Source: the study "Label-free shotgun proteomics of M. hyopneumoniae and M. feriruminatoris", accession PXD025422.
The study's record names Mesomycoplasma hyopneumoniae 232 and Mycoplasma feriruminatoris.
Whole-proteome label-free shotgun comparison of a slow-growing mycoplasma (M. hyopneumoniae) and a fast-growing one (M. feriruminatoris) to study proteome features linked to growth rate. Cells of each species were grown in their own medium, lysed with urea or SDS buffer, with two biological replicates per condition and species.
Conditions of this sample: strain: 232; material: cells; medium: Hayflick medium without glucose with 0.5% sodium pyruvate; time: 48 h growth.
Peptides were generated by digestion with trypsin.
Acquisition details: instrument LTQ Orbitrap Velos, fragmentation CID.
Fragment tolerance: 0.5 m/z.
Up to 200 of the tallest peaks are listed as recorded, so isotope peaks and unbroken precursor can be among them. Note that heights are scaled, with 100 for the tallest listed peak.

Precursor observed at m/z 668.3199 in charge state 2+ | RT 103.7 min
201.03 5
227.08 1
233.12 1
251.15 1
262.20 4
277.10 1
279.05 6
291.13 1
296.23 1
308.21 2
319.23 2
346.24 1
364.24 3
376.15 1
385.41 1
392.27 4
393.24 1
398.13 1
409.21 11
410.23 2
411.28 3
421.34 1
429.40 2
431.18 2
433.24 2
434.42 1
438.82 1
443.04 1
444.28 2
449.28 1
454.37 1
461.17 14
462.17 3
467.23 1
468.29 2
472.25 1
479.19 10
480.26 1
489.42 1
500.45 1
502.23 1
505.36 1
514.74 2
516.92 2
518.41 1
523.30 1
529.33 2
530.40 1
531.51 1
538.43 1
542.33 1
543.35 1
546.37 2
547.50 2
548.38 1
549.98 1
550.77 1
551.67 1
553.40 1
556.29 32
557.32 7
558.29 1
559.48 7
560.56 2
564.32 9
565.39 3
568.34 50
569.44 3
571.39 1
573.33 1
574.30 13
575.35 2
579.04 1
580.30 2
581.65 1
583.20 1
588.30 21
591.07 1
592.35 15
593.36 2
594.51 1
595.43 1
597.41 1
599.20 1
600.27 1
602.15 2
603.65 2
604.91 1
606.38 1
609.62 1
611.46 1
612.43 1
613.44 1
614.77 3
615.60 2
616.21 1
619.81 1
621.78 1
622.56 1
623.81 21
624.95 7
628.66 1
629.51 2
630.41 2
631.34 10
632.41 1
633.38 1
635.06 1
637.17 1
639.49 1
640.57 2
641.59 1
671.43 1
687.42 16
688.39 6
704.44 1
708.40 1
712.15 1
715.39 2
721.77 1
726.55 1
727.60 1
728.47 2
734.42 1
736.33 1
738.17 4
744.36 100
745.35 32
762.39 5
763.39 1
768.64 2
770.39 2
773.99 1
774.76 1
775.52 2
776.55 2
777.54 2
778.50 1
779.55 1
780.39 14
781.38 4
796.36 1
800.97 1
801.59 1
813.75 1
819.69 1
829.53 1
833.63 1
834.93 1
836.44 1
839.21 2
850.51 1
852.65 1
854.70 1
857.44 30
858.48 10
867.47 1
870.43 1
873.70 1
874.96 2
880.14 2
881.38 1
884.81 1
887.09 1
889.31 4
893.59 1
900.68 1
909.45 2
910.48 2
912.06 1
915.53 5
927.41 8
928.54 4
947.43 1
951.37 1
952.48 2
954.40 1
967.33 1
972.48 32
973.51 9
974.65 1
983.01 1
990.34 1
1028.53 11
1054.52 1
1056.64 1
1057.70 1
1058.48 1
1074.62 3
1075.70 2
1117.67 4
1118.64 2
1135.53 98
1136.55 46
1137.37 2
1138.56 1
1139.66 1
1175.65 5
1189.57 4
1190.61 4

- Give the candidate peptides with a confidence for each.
  * SIYDLGMFFDK [0.99]

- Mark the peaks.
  {"201.03": "b2", "262.20": "y2", "364.24": "b3", "392.27": "y3-NH3", "393.24": "y3-NH3 iso1", "409.21": "y3", "410.23": "y3 iso1", "429.40": "y7^2", "461.17": "b4-H2O", "479.19": "b4", "480.26": "b4 iso1", "556.29": "y4", "557.32": "y4 iso1", "564.32": "a5", "568.34": "y9^2", "574.30": "b5-H2O", "575.35": "b5-H2O iso1", "592.35": "b5", "593.36": "b5 iso1", "631.34": "b6-H2O", "632.41": "b6-H2O iso1", "687.42": "y5", "688.39": "y5 iso1", "744.36": "y6", "745.35": "y6 iso1", "762.39": "b7-H2O", "763.39": "b7-H2O iso1", "780.39": "b7", "781.38": "b7 iso1", "857.44": "y7", "858.48": "y7 iso1", "909.45": "b8-H2O", "927.41": "b8", "928.54": "b8 iso1", "972.48": "y8", "973.51": "y8 iso1", "1074.62": "b9", "1075.70": "b9 iso1", "1135.53": "y9", "1136.55": "y9 iso1", "1189.57": "b10", "1190.61": "b10 iso1"}

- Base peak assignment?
  m/z 744.36 is due to y6, that is, the last 6 residues (GMFFDK), charge 1+.

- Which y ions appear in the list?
  y2, y3, y4, y5, y6, y7, y8 and y9.

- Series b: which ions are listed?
  b2, b3, b4, b5, b7, b8, b9 and b10.

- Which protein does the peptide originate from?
  Uncharacterized protein (mhp496, Q600F9, Mesomycoplasma hyopneumoniae), residues 228 to 238.